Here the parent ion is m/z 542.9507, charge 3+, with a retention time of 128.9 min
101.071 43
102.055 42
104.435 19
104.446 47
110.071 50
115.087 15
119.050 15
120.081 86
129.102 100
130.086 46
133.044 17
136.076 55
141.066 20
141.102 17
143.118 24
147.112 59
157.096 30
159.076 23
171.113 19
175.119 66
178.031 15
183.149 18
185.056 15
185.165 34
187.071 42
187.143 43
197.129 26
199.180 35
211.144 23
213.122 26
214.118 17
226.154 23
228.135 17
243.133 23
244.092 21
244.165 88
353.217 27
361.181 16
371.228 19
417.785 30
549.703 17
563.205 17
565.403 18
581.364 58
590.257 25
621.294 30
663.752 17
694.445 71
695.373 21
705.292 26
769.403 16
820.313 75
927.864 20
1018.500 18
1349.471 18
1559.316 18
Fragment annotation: 147.112 [y1 +K], 244.165 [y2 +P], 590.257 [y5 +GC[Carbamidomethyl]E], 705.292 [y6 +D], 820.313 [y7 +D], 371.228 [b3 +KLE], 581.364 [b5 +PI], 694.445 [b6 +L], 129.102 [y1-18], 130.086 [y1-17], 226.154 [y2-18], 353.217 [b3-18], 102.055 [imm E], 133.044 [imm C(cam)]
First choice: KLEPILIDDGC[Carbamidomethyl]EPK (0.99)
Molecular formula: C71H119N17O24S; Error: -2.0 ppm; Intensity explained: 37%; Backbone bonds with an ion: 8 of 13; Protein: Leucine-specific-binding protein LivK (L490_2724, A0ABR4RJF3)

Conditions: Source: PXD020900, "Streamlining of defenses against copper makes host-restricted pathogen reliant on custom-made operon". Source organism: Bordetella bronchiseptica. The study examines how Bordetella species cope with copper excess. Bacteria grown in Stainer-Scholte medium with or without 2 mM CuSO4 were analysed by shotgun proteomics of soluble and insoluble fractions to find copper-induced proteins. Digestion was done with trypsin. Spectra were acquired on Q Exactive.